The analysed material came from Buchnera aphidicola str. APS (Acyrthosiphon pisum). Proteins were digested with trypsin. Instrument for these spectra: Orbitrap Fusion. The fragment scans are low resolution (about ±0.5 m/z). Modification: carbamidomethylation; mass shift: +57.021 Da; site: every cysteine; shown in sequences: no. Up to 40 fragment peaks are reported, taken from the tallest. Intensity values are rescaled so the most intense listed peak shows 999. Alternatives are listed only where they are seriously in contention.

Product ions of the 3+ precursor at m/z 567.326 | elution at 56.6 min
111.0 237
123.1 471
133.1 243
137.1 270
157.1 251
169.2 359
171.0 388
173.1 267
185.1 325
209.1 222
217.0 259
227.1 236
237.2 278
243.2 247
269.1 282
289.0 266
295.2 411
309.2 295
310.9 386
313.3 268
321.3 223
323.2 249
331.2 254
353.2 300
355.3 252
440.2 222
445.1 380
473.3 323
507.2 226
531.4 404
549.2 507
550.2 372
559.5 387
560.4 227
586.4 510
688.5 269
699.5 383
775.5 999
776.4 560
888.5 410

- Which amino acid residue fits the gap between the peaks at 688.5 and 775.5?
  Gap of 87.0 observed, consistent with residue mass 87.0 for serine (S).

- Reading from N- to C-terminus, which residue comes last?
  Lysine (K)

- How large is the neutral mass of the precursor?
  1698.956 Da, found by subtracting 1.00728 from the m/z and multiplying the difference by 3.

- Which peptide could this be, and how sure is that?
  IACAGLLLISEIDALK
Reliability: 0.99
Other possibilities: n/a

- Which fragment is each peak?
  331.2 (y3); 559.5 (y5); 688.5 (y6); 775.5 (y7); 888.5 (y8); 445.1 (y8^2); 185.1 (b2); 473.3 (b5); 237.2 (b5^2); 586.4 (b6); 699.5 (b7); 507.2 (b10^2); 243.2 (y2-17); 313.3 (y3-18); 776.4 (y7 isotope)